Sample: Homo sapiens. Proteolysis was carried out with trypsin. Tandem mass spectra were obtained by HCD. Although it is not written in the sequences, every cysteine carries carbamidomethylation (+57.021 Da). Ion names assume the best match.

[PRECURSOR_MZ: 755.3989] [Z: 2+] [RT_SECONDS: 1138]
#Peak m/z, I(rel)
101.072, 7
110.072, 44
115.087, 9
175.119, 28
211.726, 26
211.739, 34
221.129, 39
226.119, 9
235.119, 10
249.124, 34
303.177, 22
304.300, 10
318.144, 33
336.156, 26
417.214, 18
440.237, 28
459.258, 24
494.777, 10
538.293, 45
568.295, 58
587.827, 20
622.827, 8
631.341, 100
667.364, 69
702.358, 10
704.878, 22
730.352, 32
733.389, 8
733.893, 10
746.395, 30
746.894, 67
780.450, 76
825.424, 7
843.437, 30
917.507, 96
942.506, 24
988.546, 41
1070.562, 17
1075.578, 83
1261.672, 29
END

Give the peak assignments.
101.072: immonium Q, 110.072: immonium H, 175.119: y1, 221.129: a2, 249.124: b2, 303.177: y2, 318.144: b3-H2O, 336.156: b3, 417.214: b4-H2O, 440.237: y3, 459.258: y7^2+, 494.777: y8^2+, 538.293: y9^2+, 568.295: y4, 587.827: y10^2+, 622.827: y11-NH3^2+, 631.341: y11^2+, 667.364: y5, 702.358: a7, 704.878: y12^2+, 730.352: b7, 746.395: parent-H2O^2+, 746.894: parent-NH3^2+, 780.450: y6, 825.424: b8-H2O, 843.437: b8, 917.507: y7, 942.506: b9, 988.546: y8, 1070.562: b10, 1075.578: y9, 1261.672: y11

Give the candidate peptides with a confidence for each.
  TFSVSAHLVQHQR, 99%

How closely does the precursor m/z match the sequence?
The error is -1.0 ppm, given a calculated m/z of 755.3997.

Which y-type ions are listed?
y1, y2, y3, y4, y5, y6, y7, y8, y9, y10, y11 and y12.

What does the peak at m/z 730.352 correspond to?
The peak at m/z 730.352 is b7: the first 7 residues (TFSVSAH), charge 1+.